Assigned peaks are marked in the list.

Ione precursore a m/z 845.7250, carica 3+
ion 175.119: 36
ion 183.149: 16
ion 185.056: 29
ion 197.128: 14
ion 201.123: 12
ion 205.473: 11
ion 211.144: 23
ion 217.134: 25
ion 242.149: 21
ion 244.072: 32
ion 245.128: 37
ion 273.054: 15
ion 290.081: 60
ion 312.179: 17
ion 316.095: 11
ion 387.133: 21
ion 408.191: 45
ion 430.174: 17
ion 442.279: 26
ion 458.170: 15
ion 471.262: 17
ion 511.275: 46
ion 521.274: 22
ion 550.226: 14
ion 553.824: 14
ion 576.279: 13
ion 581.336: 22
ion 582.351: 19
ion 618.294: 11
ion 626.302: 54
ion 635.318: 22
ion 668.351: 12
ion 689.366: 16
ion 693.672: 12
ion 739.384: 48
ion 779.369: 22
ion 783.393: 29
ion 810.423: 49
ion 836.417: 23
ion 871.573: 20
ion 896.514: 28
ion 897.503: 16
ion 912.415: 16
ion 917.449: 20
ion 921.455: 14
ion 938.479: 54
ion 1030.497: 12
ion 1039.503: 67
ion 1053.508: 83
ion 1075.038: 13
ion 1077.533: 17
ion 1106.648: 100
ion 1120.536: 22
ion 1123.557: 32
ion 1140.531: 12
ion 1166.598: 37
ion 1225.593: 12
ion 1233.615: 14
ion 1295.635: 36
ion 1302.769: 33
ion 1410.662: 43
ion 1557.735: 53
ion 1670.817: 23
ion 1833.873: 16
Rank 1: unassigned
Observed mass: 2534.153 Da

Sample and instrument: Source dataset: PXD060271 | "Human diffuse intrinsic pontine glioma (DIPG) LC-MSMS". The material is from Homo sapiens. Peptides were produced with trypsin as the protease. Fragmentation was carried out by HCD, with Q Exactive HF as the instrument.